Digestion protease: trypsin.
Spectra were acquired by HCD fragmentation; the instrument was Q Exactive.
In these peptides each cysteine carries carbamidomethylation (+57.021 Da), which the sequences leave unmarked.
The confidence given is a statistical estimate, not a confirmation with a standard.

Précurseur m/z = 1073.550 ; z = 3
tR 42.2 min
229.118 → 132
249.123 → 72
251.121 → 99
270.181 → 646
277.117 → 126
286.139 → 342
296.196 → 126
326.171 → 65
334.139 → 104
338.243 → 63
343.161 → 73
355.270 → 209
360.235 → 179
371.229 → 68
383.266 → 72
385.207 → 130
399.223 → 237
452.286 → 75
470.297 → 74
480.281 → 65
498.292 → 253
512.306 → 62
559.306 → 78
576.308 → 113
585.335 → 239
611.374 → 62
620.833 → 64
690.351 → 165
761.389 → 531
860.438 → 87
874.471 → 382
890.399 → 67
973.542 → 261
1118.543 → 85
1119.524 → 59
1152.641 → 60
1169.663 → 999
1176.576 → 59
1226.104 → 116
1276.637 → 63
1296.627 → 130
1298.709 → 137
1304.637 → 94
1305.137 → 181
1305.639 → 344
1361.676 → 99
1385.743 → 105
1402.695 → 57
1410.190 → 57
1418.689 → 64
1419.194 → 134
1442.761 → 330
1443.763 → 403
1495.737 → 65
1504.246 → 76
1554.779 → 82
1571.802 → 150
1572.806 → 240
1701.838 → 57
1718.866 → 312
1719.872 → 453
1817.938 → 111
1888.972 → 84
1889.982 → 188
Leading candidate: VIGIDLGTTNSCVAVFEGSEPVVIANSEGKR (confidence 0.99)
Chemical formula: C138H228N38O48S
Explained intensity: 84%
Measured neutral mass: 3217.628 Da
Residues whose order the peaks leave open: V1-G3, G7-V13, P21-V22, S27-E28, G29-R31
Marked peaks:
m/z 1169.663: y11
m/z 270.181: b3
m/z 761.389: y7
m/z 1719.872: y16+i
m/z 1443.763: y14+i
m/z 874.471: y8
m/z 1305.639: y25^2+2i
m/z 286.139: internal GID
m/z 1442.761: y14
m/z 1718.866: y16
m/z 973.542: y9
m/z 498.292: b5
m/z 1572.806: y15+i
m/z 585.335: y11^2
m/z 399.223: internal IGID
m/z 355.270: a4
m/z 1889.982: y18+i
m/z 1305.137: y25^2+i
m/z 360.235: y3
m/z 690.351: y6
m/z 1571.802: y15
m/z 1298.709: y12
m/z 1419.194: y27^2+i
m/z 229.118: internal ID
m/z 277.117: internal FE
m/z 296.196: internal PVV
m/z 576.308: y5
m/z 1817.938: y17
m/z 1385.743: y13
m/z 334.139: internal FEG
m/z 1304.637: y25^2
m/z 1888.972: y18
m/z 1554.779: y15-NH3
m/z 470.297: a5
m/z 249.123: internal FE-CO
m/z 383.266: b4
m/z 326.171: internal EPV
m/z 480.281: b5-H2O
m/z 1418.689: y27^2
m/z 611.374: b6
m/z 1152.641: y11-NH3
m/z 1410.190: y27-NH3^2
m/z 1701.838: y16-NH3